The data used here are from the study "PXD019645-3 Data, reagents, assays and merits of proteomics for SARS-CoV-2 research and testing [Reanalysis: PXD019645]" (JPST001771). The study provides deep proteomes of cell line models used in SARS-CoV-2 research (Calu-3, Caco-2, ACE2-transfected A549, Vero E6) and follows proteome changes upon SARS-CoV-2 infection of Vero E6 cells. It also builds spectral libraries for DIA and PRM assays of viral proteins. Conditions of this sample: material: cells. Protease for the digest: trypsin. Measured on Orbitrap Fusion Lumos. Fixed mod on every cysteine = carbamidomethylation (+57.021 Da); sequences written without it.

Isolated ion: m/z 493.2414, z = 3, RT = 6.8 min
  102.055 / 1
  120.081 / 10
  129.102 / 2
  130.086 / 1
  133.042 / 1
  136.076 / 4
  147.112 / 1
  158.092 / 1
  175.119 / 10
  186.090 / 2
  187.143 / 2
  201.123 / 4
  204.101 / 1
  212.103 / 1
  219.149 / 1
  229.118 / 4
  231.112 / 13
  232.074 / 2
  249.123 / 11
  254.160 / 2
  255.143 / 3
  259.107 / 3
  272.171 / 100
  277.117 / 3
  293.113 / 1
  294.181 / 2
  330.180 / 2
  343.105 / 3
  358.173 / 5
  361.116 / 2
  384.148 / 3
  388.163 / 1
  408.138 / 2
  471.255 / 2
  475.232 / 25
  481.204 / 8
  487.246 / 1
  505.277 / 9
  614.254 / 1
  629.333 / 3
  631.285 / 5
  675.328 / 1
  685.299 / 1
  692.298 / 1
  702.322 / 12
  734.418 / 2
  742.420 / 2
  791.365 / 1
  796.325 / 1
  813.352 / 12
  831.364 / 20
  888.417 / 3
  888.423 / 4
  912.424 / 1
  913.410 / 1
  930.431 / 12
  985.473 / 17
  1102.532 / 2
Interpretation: EFVEACLNKDPR (confidence 0.99)
Mods: only the fixed ones
Precursor mass error: -0.5 ppm
Matched intensity: 56%
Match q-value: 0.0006
Neutral mass: 1476.702 Da
Fragment matches: a1 102.06, immonium F 120.08, immonium C(cam) 133.04, y1-NH3 158.09, y1 175.12, internal-VE-CO 201.12, internal-VE 229.12, internal-AC 232.07, a2 249.12, y2-H2O 254.16, y2-NH3 255.14, b2-H2O 259.11, y2 272.17, b2 277.12, internal-EAC-H2O 343.11, b3-H2O 358.17, internal-EAC 361.12, internal-CLN 388.16, internal-LNKD 471.26, y8++ 487.25, y5 629.33, y6 742.42, b7-H2O 831.36, y9 1102.53